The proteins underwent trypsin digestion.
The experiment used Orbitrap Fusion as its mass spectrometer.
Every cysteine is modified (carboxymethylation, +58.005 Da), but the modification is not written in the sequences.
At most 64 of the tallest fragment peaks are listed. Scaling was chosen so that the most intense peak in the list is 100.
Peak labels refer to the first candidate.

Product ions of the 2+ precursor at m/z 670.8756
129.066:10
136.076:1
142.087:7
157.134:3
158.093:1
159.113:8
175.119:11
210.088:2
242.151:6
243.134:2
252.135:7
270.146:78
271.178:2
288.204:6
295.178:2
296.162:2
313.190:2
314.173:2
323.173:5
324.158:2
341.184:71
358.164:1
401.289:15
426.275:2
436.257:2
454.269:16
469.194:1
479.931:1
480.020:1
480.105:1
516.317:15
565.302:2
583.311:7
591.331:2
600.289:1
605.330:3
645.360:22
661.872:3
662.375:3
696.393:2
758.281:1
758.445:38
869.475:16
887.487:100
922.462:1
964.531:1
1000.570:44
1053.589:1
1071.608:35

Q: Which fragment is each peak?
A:
175.119  y1+ +R
288.204  y2+ +L
401.289  y3+ +L
516.317  y4+ +D
645.360  y5+ +E
758.445  y6+ +L
887.487  y7+ +E
1000.570  y8+ +I
1071.608  y9+ +A
142.087  b1+ +(fo)-I
270.146  b2+ +Q
341.184  b3+ +A
454.269  b4+ +I
583.311  b5+ +E
696.393  b6+ +L
158.093  y1-NH3+
271.178  y2-NH3+
869.475  y7-H2O+
1053.589  y9-H2O+
591.331  y10-H2O++
252.135  b2-H2O+
323.173  b3-H2O+
324.158  b3-NH3+
436.257  b4-H2O+
565.302  b5-H2O+
922.462  b8-H2O+
242.151  a2+
313.190  a3+
426.275  a4+
661.872  parent-H2O++
243.134  int(IE)
296.162  int(AIE-H2O)
314.173  int(AIE)
358.164  int(LED)
662.375  parent-H2O++ isotope

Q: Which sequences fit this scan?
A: (fo)-IQAIELEDLLR (prob. 0.85); something else (prob. 0.15)